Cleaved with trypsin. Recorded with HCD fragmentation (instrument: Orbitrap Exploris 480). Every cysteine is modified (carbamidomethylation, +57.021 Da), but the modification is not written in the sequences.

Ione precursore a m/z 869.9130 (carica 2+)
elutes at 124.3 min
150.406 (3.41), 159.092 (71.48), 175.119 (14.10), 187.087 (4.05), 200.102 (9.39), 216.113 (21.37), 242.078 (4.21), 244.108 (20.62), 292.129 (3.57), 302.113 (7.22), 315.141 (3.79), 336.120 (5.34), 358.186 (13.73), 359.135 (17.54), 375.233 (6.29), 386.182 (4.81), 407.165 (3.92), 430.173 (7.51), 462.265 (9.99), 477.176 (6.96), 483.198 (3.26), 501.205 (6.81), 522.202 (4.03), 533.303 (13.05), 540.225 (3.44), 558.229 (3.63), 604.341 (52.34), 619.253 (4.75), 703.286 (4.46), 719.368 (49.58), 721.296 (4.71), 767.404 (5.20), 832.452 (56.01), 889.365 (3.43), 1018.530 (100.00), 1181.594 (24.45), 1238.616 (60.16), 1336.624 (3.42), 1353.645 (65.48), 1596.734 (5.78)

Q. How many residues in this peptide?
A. A total of 16 residues.

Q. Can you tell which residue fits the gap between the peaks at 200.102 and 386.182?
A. With a residue mass of 186.079, tryptophan (W) matches the gap of 186.080.

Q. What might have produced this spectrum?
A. AAGWN[Deamidated]GYWIDAASSLR - almost certain

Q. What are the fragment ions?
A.
175.119,y1
375.233,y3
462.265,y4
533.303,y5
604.341,y6
719.368,y7
832.452,y8
1018.530,y9
1181.594,y10
1238.616,y11
1353.645,y12
1596.734,y14
200.102,b3
386.182,b4
501.205,b5
558.229,b6
721.296,b7
1336.624,y12-17
483.198,b5-18
540.225,b6-18
703.286,b7-18
889.365,b8-18
358.186,a4
216.113,GW-28 internal
244.108,GW internal
302.113,WN[Deamidated] internal
336.120,N[Deamidated]GY internal
359.135,GWN[Deamidated] internal
430.173,AGWN[Deamidated] internal
159.092,W immonium

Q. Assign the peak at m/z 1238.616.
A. For m/z 1238.616, the assignment is y11: the last 11 residues (GYWIDAASSLR), charge 1+.

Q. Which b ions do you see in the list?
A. b3, b4, b5, b6 and b7.